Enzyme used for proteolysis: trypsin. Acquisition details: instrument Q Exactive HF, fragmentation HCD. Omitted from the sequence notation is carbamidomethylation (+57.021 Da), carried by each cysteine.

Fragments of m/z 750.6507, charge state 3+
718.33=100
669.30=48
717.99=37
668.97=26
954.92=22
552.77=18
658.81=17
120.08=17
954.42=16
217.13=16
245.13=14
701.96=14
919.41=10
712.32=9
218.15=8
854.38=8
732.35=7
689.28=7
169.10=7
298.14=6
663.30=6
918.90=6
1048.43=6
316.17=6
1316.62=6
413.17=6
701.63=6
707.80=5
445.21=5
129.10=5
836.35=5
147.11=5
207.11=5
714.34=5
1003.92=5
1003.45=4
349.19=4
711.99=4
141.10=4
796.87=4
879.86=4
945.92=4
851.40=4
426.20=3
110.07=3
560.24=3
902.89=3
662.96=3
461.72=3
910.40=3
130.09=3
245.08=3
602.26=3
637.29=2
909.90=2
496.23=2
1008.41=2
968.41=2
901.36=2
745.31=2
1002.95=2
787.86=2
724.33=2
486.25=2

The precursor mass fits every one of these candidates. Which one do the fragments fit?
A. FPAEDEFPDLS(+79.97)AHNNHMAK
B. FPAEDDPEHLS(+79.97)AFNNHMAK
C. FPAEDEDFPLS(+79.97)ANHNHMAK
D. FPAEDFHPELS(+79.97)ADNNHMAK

A, which is FPAEDEFPDLS(+79.97)AHNNHMAK. b and y ions matched in the spectrum: 16 for A, 10 for B, 13 for C and 9 for D.

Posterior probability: 99%
Explained peaks: 110.07 = H immonium; 120.08 = F immonium; 129.10 = y1-18; 130.09 = y1-17; 141.10 = internal PA-28; 147.11 = y1; 169.10 = internal PA; 217.13 = a2; 218.15 = y2; 245.08 = internal ED; 245.13 = b2; 298.14 = internal PAE; 316.17 = b3; 349.19 = y3; 413.17 = internal PAED; 426.20 = y7^2+; 445.21 = b4; 461.72 = y8^2+; 486.25 = y4; 496.23 = y9-98^2+; 552.77 = y10-98^2+; 560.24 = b5; 658.81 = y12-98^2+; 689.28 = b6; 701.63 = y18^3+; 701.96 = y18^3+ isotope; 707.80 = y12^2+; 714.34 = y6; 717.99 = precursor-98^3+; 732.35 = y13-98^2+; 796.87 = y14-98^2+; 836.35 = b7; 851.40 = y7; 854.38 = y15-98^2+; 918.90 = y16-98^2+; 919.41 = y16-98^2+ isotope; 954.42 = y17-98^2+; 954.92 = y17-98^2+ isotope; 1002.95 = y18-98^2+; 1003.45 = y18-98^2+ isotope; 1048.43 = b9; 1316.62 = y12-98